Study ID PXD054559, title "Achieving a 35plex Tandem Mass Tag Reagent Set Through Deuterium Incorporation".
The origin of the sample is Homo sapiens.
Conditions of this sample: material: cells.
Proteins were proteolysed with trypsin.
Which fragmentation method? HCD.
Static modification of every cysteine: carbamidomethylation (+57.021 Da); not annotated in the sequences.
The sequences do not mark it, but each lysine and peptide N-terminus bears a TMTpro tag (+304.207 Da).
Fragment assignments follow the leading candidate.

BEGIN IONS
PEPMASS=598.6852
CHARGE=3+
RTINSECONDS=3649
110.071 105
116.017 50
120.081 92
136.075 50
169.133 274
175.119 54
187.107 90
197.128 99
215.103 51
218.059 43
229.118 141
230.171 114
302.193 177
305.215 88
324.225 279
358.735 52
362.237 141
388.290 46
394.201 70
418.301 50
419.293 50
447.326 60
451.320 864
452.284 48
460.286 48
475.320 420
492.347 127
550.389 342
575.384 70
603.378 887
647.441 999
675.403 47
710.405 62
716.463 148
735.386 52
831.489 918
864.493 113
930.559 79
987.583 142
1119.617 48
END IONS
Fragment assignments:
y1	451.32
y2	550.39
y3	647.44
y3^2	324.23
y5	864.49
b1	362.24
b2	475.32
b3	603.38
b4	716.46
b5	831.49
b6	930.56
b7	987.58
a2	447.33
a3	575.38
PV-CO internal	169.13
DV-CO internal	187.11
PV internal	197.13
DV internal	215.10
GC internal	218.06
ID internal	229.12
cleaved tag	305.22
Possible identities: {"GLQIDVGCPVK": "confident, 99%"}
Mods: only the fixed ones
Chemical formula: C67[13C]14H138N16[15N]4O22S
Calculated monoisotopic mass: 1793.0366 Da
Mass error: -1.6 ppm
Matched intensity: 82%
Bond coverage: 10 of 10